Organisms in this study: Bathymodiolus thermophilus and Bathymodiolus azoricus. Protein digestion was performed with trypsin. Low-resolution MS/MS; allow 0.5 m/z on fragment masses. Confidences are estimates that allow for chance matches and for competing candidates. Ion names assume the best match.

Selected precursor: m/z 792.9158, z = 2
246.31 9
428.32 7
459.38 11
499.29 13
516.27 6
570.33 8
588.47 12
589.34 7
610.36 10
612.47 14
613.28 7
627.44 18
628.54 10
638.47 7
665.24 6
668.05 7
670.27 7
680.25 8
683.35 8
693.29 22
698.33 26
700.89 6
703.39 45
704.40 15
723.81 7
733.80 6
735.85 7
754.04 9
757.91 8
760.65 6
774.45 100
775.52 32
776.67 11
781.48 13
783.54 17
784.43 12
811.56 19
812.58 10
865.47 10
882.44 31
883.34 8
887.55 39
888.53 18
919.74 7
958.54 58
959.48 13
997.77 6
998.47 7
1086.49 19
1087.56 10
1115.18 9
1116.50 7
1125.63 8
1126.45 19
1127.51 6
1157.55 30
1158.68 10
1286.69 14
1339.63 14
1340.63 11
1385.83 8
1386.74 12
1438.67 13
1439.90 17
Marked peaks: 246.31 y2, 428.32 b4, 459.38 y4, 499.29 b5, 570.33 y5-H2O or y11-H2O++, 588.47 y5, 610.36 b6-NH3, 627.44 b6, 670.27 a7, 698.33 b7, 703.39 y6, 704.40 y6 iso1, 774.45 y7, 775.52 y7 iso1, 811.56 b8, 812.58 b8 iso1, 865.47 b9-NH3, 882.44 b9, 883.34 b9 iso1, 887.55 y8, 888.53 y8 iso1, 958.54 y9, 959.48 y9 iso1, 1086.49 y10, 1087.56 y10 iso1, 1126.45 b11, 1127.51 b11 iso1, 1157.55 y11, 1158.68 y11 iso1, 1286.69 y12, 1339.63 b13, 1340.63 b13 iso1, 1385.83 y13, 1438.67 b14
What it could be:
1. AQVEAQALADENVVK | very strong
Molecular formula: C67H113N19O25
Calculated mass: 1583.8155 Da
Error: +1.0 ppm
Bonds covered: 12 of 14
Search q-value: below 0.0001
Neutral mass: 1583.817 Da
Residues whose order the peaks leave open: A1-Q2, N12-V13